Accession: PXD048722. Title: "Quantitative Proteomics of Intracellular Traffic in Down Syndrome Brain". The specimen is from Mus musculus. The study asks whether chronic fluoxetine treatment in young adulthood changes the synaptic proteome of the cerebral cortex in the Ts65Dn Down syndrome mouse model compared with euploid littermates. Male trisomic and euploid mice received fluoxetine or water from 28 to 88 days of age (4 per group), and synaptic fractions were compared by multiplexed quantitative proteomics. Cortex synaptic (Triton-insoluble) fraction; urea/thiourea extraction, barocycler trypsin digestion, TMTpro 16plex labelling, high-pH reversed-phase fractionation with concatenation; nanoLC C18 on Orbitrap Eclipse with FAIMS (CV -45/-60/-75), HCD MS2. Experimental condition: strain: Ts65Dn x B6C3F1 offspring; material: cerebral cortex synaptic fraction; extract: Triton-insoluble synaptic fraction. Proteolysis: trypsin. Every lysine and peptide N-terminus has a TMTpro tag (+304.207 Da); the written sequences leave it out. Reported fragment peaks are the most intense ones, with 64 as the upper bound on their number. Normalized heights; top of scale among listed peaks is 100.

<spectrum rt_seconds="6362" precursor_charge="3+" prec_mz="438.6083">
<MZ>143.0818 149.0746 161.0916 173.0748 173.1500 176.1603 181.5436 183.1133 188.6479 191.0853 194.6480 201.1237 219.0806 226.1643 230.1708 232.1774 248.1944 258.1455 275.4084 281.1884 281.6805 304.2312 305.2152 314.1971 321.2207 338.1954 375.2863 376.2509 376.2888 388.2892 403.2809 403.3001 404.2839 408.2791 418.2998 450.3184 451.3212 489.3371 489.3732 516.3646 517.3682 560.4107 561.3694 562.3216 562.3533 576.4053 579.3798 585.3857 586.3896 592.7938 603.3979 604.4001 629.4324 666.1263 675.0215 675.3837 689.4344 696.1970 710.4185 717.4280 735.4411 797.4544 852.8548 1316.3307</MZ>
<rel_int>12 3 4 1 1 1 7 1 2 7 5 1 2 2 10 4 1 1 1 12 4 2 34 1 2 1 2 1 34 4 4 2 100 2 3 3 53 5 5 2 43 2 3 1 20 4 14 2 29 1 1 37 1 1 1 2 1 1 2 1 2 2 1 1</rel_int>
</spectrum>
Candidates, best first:
* LVSCGVK [leaning, 75%]
* something unlisted [doubtful, 25%]
Fragment ions: 451.3212 = y1; 517.3682 = b2; 604.4001 = b3; 305.2152 = intact tag; 586.3896 = b3-H2O; 489.3732 = a2; 576.4053 = a3; 418.2998 = b1; 226.1643 = y1++; 710.4185 = y4; 797.4544 = y5